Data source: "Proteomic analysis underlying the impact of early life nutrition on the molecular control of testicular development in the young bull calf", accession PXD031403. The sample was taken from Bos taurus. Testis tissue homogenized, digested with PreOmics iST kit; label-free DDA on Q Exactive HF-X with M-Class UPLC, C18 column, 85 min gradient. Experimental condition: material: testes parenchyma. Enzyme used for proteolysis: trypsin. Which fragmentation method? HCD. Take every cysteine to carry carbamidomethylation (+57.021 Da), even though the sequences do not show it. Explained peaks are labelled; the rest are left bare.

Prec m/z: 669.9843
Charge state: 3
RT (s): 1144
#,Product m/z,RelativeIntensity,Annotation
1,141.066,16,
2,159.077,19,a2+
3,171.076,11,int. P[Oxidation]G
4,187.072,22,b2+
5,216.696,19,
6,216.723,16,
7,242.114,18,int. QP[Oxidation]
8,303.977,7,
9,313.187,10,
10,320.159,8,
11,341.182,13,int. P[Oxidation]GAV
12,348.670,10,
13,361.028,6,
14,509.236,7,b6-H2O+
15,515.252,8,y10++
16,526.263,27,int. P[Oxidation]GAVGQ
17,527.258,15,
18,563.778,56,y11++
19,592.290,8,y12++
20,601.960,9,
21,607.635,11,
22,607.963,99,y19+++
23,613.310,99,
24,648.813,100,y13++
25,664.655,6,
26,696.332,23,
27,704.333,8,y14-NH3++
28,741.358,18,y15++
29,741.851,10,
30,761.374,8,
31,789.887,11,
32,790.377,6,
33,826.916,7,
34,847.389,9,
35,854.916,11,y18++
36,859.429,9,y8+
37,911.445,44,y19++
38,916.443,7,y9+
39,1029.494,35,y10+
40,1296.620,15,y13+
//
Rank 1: GEP[Oxidation]GAVGQP[Oxidation]GPP[Oxidation]GPSGEEGKR
Confidence in the match: 0.40
Neutral mass: 2006.931 Da